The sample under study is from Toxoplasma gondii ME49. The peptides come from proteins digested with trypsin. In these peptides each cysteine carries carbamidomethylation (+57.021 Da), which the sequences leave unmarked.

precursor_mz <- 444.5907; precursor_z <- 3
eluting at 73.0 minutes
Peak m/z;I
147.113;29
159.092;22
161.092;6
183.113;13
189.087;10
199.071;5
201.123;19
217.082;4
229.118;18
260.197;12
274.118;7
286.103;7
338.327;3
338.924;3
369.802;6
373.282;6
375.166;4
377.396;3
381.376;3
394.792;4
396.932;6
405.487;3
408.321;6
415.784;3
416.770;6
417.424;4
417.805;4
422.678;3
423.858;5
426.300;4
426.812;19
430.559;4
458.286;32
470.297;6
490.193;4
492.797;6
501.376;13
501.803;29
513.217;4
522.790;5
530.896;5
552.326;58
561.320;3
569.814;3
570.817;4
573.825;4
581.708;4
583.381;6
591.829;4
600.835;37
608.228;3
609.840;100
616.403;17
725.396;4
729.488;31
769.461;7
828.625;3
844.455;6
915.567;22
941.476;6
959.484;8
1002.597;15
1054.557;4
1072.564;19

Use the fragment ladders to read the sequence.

At charge 3+, a precursor m/z of 444.5907 gives a neutral mass of 1330.750 Da.

Stepping through the y ions from the C-terminus, beginning from water plus a proton (19.018):
y1 147.113: +128.095 = K
y2 260.197: +113.084 = L/I
y3 373.282: +113.085 = L/I
y4 501.376: +128.094 = K
y5 616.403: +115.027 = D
y6 729.488: +113.085 = L/I
y7 915.567: +186.079 = W
y8 1002.597: +87.030 = S
Mass difference, last y ion to MH+: 329.16 = an open gap

From the N-terminus, the b series, with one proton (1.007) as its origin:
b2 229.118: +228.111 = a gap consistent with D + L/I, or E + V, or M + P
b ion 959.484: +730.366 = an open gap
b ion 1072.564: +113.080 = L/I
From the last b ion to the whole peptide (MH+ - H2O): 241.18 = a gap consistent with K + L/I

The complement of y 1002.597 lies 101.05 from b 229.118: T

Putting the steps together: (228.111 Da)TSWLDKLLK. This is not a full sequence. L = Leu or Ile.

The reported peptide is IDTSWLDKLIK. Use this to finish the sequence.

228.111: ID, 228.111 by calculation
The whole peptide comes to 1330.750 Da, against 1330.750 measured.

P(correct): 99%
Annotated peaks:
147.11	y1
260.20	y2
373.28	y3
501.38	y4
616.40	y5
729.49	y6
915.57	y7
458.29	y7 2+
1002.60	y8
501.80	y8 2+
552.33	y9 2+
609.84	y10 2+
229.12	b2
959.48	b8
1072.56	b9
492.80	y8-H2O 2+
600.84	y10-H2O 2+
941.48	b8-H2O
1054.56	b9-H2O
201.12	a2
161.09	internal TS-CO
189.09	internal TS
199.07	internal DT-H2O
217.08	internal DT
274.12	internal SW
375.17	internal TSW
470.30	internal LDKL
490.19	internal DTSW
159.09	imm. W